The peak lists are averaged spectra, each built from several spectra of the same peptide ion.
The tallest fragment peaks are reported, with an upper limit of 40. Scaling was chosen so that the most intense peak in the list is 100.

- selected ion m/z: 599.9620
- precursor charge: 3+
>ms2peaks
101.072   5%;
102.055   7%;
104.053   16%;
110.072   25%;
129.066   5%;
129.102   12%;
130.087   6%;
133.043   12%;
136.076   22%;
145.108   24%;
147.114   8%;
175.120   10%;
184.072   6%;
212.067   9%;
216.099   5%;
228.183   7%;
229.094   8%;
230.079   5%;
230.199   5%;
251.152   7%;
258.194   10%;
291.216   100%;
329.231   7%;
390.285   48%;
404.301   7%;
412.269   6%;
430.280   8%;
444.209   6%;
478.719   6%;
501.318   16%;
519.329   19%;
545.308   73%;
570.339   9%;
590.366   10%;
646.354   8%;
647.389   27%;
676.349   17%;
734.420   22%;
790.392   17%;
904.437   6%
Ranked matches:
1) [iTRAQ4plex]-IATDMNNC[Carbamidomethyl]SGAEVK[iTRAQ4plex] (0.99)
Modifications: an iTRAQ 4-plex tag on the N-terminus, carbamidomethylation on C8 and an iTRAQ 4-plex tag on K14
Matched intensity: 76%
Order not fixed by the main ion series: none
Peak annotations: y1 291.216 | y2 390.285 | y3 519.329 | y4 590.366 | y5 647.389 | y6 734.420 | b1 258.194 | b2 329.231 | b3 430.280 | b4 545.308 | b5 676.349 | b6 790.392 | b7 904.437 | y3-18 501.318 | b3-18 412.269 | a1 230.199 | GA-28 internal 101.072 | GA internal 129.066 | SGA internal 216.099 | NN internal 229.094 | immonium E 102.055 | immonium M 104.053 | immonium C(cam) 133.043 | whole tag 145.108

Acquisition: Taxon: Plasmodium falciparum. Precursors were fragmented using HCD.